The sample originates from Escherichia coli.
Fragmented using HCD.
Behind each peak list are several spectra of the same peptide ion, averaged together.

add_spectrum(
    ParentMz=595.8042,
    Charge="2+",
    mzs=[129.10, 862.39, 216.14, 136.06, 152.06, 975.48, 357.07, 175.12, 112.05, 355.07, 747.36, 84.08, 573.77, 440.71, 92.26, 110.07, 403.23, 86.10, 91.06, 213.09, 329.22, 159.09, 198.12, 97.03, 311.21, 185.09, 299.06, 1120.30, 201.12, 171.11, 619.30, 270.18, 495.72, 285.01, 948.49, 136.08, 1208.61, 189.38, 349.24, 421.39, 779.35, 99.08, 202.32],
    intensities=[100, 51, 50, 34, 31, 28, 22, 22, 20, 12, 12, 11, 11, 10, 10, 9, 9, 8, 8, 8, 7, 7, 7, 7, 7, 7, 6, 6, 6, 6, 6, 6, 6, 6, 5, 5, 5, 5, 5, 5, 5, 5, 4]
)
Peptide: SKIN(deam)QTDIDR (favoured, 70%) or SKINQ(deam)TDIDR (outside chance, 30%)
Too few site-determining ions to place the modification firmly.
Peak identities (first sequence):
imm K-NH3: 84.08
imm L/I: 86.10
y1: 175.12
b2-H2O: 198.12
b2: 216.14
b3-H2O: 311.21
b3: 329.22
y3: 403.23
y5: 619.30
y6: 747.36
y7: 862.39
y8: 975.48